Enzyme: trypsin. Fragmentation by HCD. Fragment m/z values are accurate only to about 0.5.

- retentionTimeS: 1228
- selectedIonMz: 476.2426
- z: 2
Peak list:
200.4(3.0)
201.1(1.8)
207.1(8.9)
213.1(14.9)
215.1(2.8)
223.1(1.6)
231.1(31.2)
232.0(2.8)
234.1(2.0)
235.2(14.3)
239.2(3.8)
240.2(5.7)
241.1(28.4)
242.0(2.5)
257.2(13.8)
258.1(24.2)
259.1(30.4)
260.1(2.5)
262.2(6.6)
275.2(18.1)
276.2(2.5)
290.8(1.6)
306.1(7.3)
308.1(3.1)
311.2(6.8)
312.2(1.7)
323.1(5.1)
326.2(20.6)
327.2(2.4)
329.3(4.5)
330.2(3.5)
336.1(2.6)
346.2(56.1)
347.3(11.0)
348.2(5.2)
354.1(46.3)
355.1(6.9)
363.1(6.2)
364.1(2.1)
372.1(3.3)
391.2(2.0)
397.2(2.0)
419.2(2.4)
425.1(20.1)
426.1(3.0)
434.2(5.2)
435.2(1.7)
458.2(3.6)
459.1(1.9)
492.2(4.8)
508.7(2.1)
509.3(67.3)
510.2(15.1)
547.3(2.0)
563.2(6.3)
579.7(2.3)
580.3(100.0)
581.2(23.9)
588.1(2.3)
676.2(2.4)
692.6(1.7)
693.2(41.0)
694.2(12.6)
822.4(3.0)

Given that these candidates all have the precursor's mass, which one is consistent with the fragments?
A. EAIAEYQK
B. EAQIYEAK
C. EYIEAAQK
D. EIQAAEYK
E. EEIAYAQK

E, namely EEIAYAQK. For the b and y ions, the match counts are 3 for A, 6 for B, 4 for C, 5 for D and 9 for E.

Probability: 99%
Explained peaks: {"a2": 231.1, "b2-H2O": 241.1, "y2-H2O": 257.2, "y2-NH3": 258.1, "b2": 259.1, "y2": 275.2, "y3-NH3": 329.3, "y3": 346.2, "b3-H2O": 354.1, "b3-H2O isotope": 355.1, "b3": 372.1, "b4-H2O": 425.1, "b4-H2O isotope": 426.1, "y4": 509.3, "y4 isotope": 510.2, "y5": 580.3, "y5 isotope": 581.2, "y6": 693.2, "y6 isotope": 694.2, "y7": 822.4}